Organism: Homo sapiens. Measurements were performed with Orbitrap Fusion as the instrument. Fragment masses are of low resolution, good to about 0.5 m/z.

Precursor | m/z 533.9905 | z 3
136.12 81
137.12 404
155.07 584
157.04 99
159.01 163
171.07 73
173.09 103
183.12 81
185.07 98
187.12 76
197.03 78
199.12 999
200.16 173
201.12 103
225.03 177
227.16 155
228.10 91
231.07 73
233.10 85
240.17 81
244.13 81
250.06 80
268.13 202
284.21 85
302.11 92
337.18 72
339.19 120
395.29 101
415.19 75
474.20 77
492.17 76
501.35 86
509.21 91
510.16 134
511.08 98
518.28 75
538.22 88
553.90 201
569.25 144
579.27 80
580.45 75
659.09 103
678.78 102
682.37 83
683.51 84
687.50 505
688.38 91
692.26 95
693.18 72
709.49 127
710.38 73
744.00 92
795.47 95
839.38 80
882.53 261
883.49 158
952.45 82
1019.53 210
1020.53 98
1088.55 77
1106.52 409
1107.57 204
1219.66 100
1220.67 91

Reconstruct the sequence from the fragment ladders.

A precursor at m/z 533.9905 with charge 3+ means a neutral mass of 1598.950 Da.

From the C-terminus, the y series, with water plus one proton (19.018) as its origin:
y? 155.07: +136.05 = a stretch of undetermined residues
y? 268.13: +113.06 = L/I
y? 339.19: +71.06 = A
y? 569.25: +230.06 = a gap (could be D + D, or E + T, or M + V, in either order)
y? 682.37: +113.12 = L/I
y? 795.47: +113.10 = L/I
y? 882.53: +87.06 = S
y? 1019.53: +137.00 = H
y? 1106.52: +86.99 = S
y? 1219.66: +113.14 = L/I
From the last y ion up to MH+: 380.30 = a stretch of undetermined residues

Starting from a proton (1.007), the b series reads from the N-terminus:
b2 227.16: +226.15 = a gap (could be E + P, or L/I + L/I, in either order)
b3 284.21: +57.05 = G

Given the precursor mass, the b ion at 284.21 and the y ion at 1219.66 break bonds that are 97.09 apart: P

Putting the steps together: [226.15 Da]GPLSHSLL[230.06 Da]AL[136.05 Da]. This is not a full sequence. Mass does not tell L from I, so L stands for either.

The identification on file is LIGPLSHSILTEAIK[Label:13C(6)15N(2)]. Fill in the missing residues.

226.15: LI, 226.168 by calculation
230.06: TE, 230.090 by calculation
136.05: K[Label:13C(6)15N(2)], 136.109 by calculation
Total: 1598.949 Da calculated, 1598.950 Da from the precursor.

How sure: 99%
Fragment ions:
y1-H2O 137.12
y1 155.07
a2 199.12
b2 227.16
y2-H2O 250.06
y2 268.13
b3 284.21
y3 339.19
y9-H2O^2+ 501.35
y9^2+ 510.16
y10^2+ 553.90
y5 569.25
y12^2+ 659.09
y6 682.37
y13^2+ 687.50
y14^2+ 744.00
y7 795.47
y8 882.53
y8 isotope 883.49
y9 1019.53
y9 isotope 1020.53
y10-H2O 1088.55
y10 1106.52
y10 isotope 1107.57
y11 1219.66
y11 isotope 1220.67